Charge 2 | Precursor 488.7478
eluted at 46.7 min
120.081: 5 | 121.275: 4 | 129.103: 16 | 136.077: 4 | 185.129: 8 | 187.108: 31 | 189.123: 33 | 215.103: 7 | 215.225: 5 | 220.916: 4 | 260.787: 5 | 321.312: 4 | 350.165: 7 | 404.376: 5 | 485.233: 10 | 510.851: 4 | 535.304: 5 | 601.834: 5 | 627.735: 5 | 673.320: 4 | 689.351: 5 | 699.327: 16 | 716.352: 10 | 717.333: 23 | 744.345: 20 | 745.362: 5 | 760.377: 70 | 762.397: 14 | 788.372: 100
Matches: {"DVNRMTALG": "probable, 90%"}
Theoretical neutral mass: 975.4808 Da
Precursor error: +0.3 ppm
Share of listed intensity explained: 72%
Bond coverage: 3 of 8
Species: Trichoplusia ni
Order not fixed by the main ion series: D1-V2, N3-T6, L8-G9
Labelled peaks:
189.12  y2+
762.40  y7+
215.10  b2+
717.33  b6+
788.37  b7+
745.36  y7-NH3+
699.33  b6-H2O+
350.17  b6-H2O++
187.11  a2+
760.38  a7+
185.13  int AL

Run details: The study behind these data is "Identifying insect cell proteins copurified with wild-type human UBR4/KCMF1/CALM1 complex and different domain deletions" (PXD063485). Species sampled: Trichoplusia ni. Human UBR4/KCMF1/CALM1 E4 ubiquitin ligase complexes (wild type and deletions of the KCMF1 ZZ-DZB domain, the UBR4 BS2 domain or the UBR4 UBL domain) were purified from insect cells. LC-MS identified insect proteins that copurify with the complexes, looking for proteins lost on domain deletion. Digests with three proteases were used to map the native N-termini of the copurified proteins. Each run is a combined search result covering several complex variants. Proteins were digested with Asp-N. For these measurements the instrument was Orbitrap Exploris 480 and fragmentation was done by HCD.